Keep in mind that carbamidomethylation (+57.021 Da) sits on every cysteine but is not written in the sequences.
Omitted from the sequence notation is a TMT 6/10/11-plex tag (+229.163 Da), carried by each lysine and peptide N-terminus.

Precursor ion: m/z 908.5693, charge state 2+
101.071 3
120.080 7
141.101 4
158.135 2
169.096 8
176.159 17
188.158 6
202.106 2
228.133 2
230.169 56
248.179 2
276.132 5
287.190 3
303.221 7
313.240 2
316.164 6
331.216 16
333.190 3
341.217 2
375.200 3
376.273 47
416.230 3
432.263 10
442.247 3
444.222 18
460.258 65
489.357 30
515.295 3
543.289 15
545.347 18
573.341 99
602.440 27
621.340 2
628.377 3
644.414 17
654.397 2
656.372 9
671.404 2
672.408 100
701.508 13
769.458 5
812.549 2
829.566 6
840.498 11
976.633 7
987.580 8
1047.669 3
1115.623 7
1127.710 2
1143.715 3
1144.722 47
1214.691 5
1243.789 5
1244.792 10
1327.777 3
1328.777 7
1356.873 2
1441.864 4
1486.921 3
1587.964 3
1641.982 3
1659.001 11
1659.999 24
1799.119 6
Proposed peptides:
1. TELVPAFQVLLK: 99%
Elemental formula: C81[13C]8H148N16[15N]2O21; Theoretical neutral mass: 1815.1276 Da; Error: -1.9 ppm; Share of listed intensity explained: 84%; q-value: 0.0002; Protein match: Phosphatase PP2A regulatory subunit A/Splicing factor 3B subunit 1-like HEAT repeat domain-containing protein (NEMVEDRAFT_v1g237453, A7SRI7); Protein's organism: Nematostella vectensis
Fragment ions: 672.408 = b(4); 573.341 = b(3); 460.258 = b(2); 230.169 = cleaved tag; 376.273 = y(1); 1144.722 = y(8); 489.357 = y(2); 602.440 = y(3); 444.222 = int(PAFQ); 545.347 = a(3); 644.414 = a(4); 331.216 = b(1); 543.289 = int(PAFQV); 701.508 = y(4); 840.498 = b(6); 432.263 = a(2); 656.372 = int(PAFQVL); 169.096 = int(PA); 120.080 = imm F; 1115.623 = b(8); 976.633 = y(6); 303.221 = a(1); 829.566 = y(5); 316.164 = int(PAF); 276.132 = int(FQ); 769.458 = b(5); 1214.691 = b(9); 1243.789 = y(9); 141.101 = int(PA-CO); 101.071 = imm Q; 1047.669 = y(7); 1327.777 = b(10); 375.200 = int(FQV); 442.247 = b(2)-H2O; 1356.873 = y(10); 228.133 = int(QV); 341.217 = int(QVL); 654.397 = b(4)-H2O

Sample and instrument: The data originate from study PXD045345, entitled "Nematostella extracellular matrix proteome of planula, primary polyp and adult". The sample under study is from Nematostella vectensis. Experimental condition: material: decellularized mesoglea (extracellular matrix). Digestion of the proteins employed trypsin. Tandem mass spectra were obtained on Q Exactive.